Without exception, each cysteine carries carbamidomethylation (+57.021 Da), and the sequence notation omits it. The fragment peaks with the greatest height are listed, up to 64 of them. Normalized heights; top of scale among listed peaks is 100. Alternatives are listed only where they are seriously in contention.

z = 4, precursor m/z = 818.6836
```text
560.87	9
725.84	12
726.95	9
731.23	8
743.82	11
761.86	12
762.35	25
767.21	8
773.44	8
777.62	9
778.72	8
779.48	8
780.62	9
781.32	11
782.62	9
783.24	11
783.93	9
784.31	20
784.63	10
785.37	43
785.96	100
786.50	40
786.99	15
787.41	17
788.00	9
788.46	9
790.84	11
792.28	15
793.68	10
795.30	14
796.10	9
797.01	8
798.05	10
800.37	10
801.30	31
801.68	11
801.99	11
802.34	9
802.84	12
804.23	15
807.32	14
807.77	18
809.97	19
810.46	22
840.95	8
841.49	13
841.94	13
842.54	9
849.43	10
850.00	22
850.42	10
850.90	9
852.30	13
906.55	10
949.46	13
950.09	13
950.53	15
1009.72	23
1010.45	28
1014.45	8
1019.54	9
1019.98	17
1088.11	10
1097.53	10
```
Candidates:
#1 SKPETGEVIGVFESLQPSDTDLGAKVPKDVK isolated at M+1: 0.45
#2 SKPETGEVIGVFESLQ(+0.98)PSDTDLGAKVPKDVK: 0.35
The 1 Da shift has two readings: isotope or deamidation.
Peak assignments, assuming the first:
785.37 y15^2
849.43 y16^2
1097.53 b11

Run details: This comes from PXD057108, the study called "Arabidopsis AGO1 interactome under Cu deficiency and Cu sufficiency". The sample under study is from Arabidopsis thaliana. The study searches for proteins interacting with ARGONAUTE 1 (AGO1) in Arabidopsis seedlings grown under copper deficiency or copper sufficiency. Twin-Strep-tagged AGO1 complexes from independent transgenic lines were affinity purified and identified by tandem MS, with a TST-GFP line as a control for nonspecific binding. Recorded for this sample: strain: Col-0; material: seedlings; time: 12 days growth; extract: Strep-Tactin affinity purification of TST-AGO1 complexes. The digesting enzyme was trypsin. Which instrument and fragmentation? Orbitrap Fusion and CID. MS2 resolution: low (0.5 m/z tolerance).